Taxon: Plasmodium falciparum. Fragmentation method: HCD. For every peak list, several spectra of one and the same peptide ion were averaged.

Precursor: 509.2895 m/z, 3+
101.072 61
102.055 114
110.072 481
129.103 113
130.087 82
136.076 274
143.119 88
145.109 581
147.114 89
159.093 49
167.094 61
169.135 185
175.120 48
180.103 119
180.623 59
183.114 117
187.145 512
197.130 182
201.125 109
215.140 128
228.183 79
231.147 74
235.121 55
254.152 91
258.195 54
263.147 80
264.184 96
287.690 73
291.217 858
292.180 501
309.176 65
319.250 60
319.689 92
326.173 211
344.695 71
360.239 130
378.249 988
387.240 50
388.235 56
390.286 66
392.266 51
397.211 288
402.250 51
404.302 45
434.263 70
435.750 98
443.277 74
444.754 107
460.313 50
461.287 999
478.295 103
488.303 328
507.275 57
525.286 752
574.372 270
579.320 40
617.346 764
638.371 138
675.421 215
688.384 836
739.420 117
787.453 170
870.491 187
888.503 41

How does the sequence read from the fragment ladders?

The neutral mass of the precursor (m/z 509.2895, 3+) is 1524.847 Da.

y ions in order from the C-terminus, measured from water plus a proton (19.018):
y1 291.217: +272.199 = K(+144.10)
y2 378.249: +87.032 = S
y3 525.286: +147.037 = M(+15.99)
y4 638.371: +113.085 = L/I
y5 739.420: +101.049 = T
Interval from the last y ion to the full peptide (MH+): 786.43 = a gap that this step does not resolve

b ladder, read from the N-terminal end, beginning with a proton (1.007):
b1 292.180: +291.173 = F with the terminal +144.10
b3 488.303: +196.123 = maybe P + V; order not shown
b4 617.346: +129.043 = E
b5 688.384: +71.038 = A
b6 787.453: +99.069 = V
b7 888.503: +101.050 = T

Result: [+144.1021]-F(196.123 Da)EAVTLM[+15.9949]SK[+144.1021], incomplete where a mass is shown. L stands for leucine or isoleucine, which have the same mass.

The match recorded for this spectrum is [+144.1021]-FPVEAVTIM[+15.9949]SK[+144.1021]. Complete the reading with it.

196.123 = PV (calculated 196.121)
Whole peptide: calculated 1524.847 Da, measured 1524.847.

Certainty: 0.99
Peak annotations: 461.29 [y3-CH4SO+] | 378.25 [y2+] | 291.22 [y1+] | 688.38 [b5+] | 617.35 [b4+] | 525.29 [y3+] | 145.11 [cleaved tag] | 187.15 [internal TI-CO] | 292.18 [b1+] | 488.30 [b3+] | 397.21 [internal PVEA] | 574.37 [y4-CH4SO+] | 675.42 [y5-CH4SO+] | 326.17 [internal PVE] | 870.49 [b7-H2O+] | 169.14 [internal PV-CO] | 197.13 [internal PV] | 787.45 [b6+] | 638.37 [y4+] | 360.24 [y2-H2O+] | 215.14 [internal TI] | 739.42 [y5+] | 183.11 [internal VT-H2O] | 102.06 [imm. E] | 201.13 [internal VT] | 264.18 [a1+] | 319.69 [y4++] | 263.15 [y3++] | 231.15 [y3-CH4SO++] | 287.69 [y4-CH4SO++] | 180.62 [y2-H2O++] | 507.28 [y3-H2O+] | 888.50 [b7+]